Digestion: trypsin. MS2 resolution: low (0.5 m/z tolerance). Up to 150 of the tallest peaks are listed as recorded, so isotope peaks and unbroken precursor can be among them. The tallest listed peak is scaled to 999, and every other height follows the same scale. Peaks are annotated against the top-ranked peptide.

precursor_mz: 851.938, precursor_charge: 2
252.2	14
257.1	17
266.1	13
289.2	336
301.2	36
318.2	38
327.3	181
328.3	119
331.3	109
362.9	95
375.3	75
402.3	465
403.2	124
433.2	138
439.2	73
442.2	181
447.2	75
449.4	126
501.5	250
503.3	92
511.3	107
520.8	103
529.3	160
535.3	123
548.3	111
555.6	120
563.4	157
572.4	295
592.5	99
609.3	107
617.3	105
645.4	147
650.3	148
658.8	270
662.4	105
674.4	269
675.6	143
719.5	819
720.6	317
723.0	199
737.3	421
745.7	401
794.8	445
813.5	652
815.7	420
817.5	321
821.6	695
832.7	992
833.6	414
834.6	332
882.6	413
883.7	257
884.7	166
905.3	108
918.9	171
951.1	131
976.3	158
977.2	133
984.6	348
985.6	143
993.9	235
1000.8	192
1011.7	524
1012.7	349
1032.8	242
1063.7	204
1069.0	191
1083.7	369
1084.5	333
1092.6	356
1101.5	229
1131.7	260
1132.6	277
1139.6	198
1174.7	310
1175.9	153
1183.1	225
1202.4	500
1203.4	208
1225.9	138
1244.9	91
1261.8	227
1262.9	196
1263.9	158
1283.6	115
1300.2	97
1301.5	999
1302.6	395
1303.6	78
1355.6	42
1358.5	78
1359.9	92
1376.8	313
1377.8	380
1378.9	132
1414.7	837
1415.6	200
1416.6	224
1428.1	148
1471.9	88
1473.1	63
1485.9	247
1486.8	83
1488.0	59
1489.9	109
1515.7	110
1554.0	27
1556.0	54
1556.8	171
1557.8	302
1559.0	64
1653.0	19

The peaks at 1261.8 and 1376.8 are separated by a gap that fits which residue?
The peaks are 115.0 apart, matching aspartate (D) with residue mass 115.0.

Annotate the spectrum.
1301.5	b11
1414.7	b12
719.5	y7
821.6	b7
1011.7	y9
1202.4	b10
402.3	y4
794.8	y14++
882.6	y8
745.7	y13++
1302.6	b11 M+1
1012.7	y9 M+1
984.6	b8
289.2	y3
720.6	y7 M+1
1376.8	y12
1174.7	y10
572.4	y6
674.4	b6-H2O
1131.7	b9
883.7	y8 M+1
501.5	y5
1485.9	b13
1261.8	y11
1203.4	b10 M+1
1415.6	b12 M+1
1262.9	y11 M+1
442.2	b4
327.3	b3
1556.8	b14
529.3	b5
1175.9	y10 M+1
675.6	b6-H2O M+1
985.6	b8 M+1
403.2	y4 M+1
1283.6	b11-H2O
1489.9	y13
511.3	b5-H2O
1486.8	b13 M+1
1358.5	y12-H2O

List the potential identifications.
#1 [+43.0058]-AVLDSYEYFAVLAAK (confidence 90%)

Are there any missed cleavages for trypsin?
No site was missed.